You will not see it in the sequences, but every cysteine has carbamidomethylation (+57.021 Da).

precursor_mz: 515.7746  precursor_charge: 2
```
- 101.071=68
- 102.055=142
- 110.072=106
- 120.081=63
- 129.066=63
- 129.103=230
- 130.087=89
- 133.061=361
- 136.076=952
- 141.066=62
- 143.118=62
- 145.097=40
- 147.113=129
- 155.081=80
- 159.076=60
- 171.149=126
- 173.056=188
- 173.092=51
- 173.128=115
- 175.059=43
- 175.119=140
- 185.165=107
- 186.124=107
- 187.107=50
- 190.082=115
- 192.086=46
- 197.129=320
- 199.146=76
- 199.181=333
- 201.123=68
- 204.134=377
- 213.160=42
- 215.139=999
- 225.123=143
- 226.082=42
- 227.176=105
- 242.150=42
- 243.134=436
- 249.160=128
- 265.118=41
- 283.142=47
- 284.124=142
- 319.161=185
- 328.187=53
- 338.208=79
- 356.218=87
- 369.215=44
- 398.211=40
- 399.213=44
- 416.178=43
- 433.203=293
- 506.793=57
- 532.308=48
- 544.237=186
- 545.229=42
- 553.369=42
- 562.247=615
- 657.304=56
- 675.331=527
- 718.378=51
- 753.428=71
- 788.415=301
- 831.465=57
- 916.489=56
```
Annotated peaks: 147.113 -> y1 +K, 204.134 -> y2 +G, 319.161 -> y3 +D, 433.203 -> y4 +N, 562.247 -> y5 +E, 675.331 -> y6 +I, 788.415 -> y7 +L, 243.134 -> b2 +EL, 356.218 -> b3 +L, 129.103 -> y1-H2O, 130.087 -> y1-NH3, 186.124 -> y2-H2O, 187.107 -> y2-NH3, 416.178 -> y4-NH3, 544.237 -> y5-H2O, 225.123 -> b2-H2O, 338.208 -> b3-H2O, 102.055 -> a1, 215.139 -> a2, 173.056 -> int. DG, 199.181 -> int. LL-CO, 227.176 -> int. LL
Likeliest peptide: ELLIENDGK 99%
Mods: none | Molecular formula: C44H75N11O17 | Calculated monoisotopic mass: 1029.5342 Da | Error: +0.4 ppm | Intensity explained: 57% | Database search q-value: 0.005

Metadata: The proteins were cleaved with trypsin. Precursors were fragmented using HCD; instrument: Q Exactive HF.